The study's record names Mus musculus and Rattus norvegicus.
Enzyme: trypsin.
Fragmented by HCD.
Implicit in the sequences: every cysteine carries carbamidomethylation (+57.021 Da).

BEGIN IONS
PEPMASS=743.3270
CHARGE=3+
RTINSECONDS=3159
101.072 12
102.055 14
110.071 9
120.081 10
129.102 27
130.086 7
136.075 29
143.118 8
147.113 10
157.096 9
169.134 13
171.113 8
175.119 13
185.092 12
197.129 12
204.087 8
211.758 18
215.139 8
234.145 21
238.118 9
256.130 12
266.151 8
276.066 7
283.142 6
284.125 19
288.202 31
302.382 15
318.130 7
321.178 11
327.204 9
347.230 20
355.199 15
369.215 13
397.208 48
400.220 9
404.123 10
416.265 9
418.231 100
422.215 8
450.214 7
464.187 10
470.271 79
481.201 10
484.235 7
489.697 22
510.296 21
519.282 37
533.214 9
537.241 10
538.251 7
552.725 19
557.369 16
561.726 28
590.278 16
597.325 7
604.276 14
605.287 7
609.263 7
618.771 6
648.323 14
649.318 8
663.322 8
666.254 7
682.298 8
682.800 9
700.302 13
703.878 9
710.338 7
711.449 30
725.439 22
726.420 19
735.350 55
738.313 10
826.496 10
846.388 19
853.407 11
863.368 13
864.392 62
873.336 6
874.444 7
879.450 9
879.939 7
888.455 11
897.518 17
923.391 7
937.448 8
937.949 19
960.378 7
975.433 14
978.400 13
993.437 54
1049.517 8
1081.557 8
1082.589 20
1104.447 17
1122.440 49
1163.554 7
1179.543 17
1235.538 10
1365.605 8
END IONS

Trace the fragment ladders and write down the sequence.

Charge 3+ and m/z 743.3270 put the neutral mass of the precursor at 2226.959 Da.

y-ion series, C-terminus onward, starting at 19.018 (water plus a proton):
y1 147.113: +128.095 = K
y2 234.145: +87.032 = S
y3 321.178: +87.033 = S
y4 418.231: +97.053 = P
y5 519.282: +101.051 = T
y6 648.323: +129.041 = E
y7 735.350: +87.027 = S
y8 864.392: +129.042 = E
y9 993.437: +129.045 = E
y11 1163.554: +170.117 = maybe A + V, or G + L/I; order not shown
y13 1365.605: +202.051 = maybe D + S; order not shown
From the last y ion up to MH+: 862.36 = a gap that this step does not resolve

b ladder (N-terminus first), start = proton (1.007):
b2 185.092: +184.085 = maybe P + S; order not shown
b4 450.214: +265.122 = maybe H + Q; order not shown
b5 537.241: +87.027 = S
b6 700.302: +163.061 = Y
b7 863.368: +163.066 = Y
b8 978.400: +115.032 = D
b10 1122.440: +144.040 = maybe G + S; order not shown
b11 1235.538: +113.098 = L/I

Across the two ladders, b 978.400 to the complement of y 1163.554: 87.02 = S
Across the two ladders, b 1122.440 to the complement of y 1163.554: 57.02 = G

Partial sequence: <gap 184.085><gap 265.122>SYYDSGLEESETPSSK. Each L may be isoleucine.

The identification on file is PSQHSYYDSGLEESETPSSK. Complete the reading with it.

184.085 = PS (calculated 184.085)
265.122 = QH (calculated 265.117)
Peptide mass: 2226.955 Da (calculated).

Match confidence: high, 99%
Annotated peaks: 101.072 (imm. Q), 102.055 (imm. E), 110.071 (imm. H), 129.102 (y1-H2O), 130.086 (y1-NH3), 136.075 (imm. Y), 143.118 (internal-GL-CO), 147.113 (y1), 157.096 (a2), 171.113 (internal-GL), 185.092 (b2), 234.145 (y2), 318.130 (internal-SET), 321.178 (y3), 400.220 (y4-H2O), 418.231 (y4), 422.215 (a4), 450.214 (b4), 481.201 (b8-NH3++), 489.697 (b8++), 519.282 (y5), 533.214 (b9++), 537.241 (b5), 552.725 (b10-H2O++), 561.726 (b10++), 609.263 (b11-H2O++), 648.323 (y6), 649.318 (y6 13C), 682.298 (b6-H2O), 682.800 (b12++), 700.302 (b6), 735.350 (y7), 738.313 (b13-H2O++), 846.388 (y15++), 863.368 (b7), 864.392 (y8), 960.378 (b8-H2O), 975.433 (y9-H2O), 978.400 (b8), 993.437 (y9), 1104.447 (b10-H2O), 1122.440 (b10), 1163.554 (y11), 1235.538 (b11), 1365.605 (y13)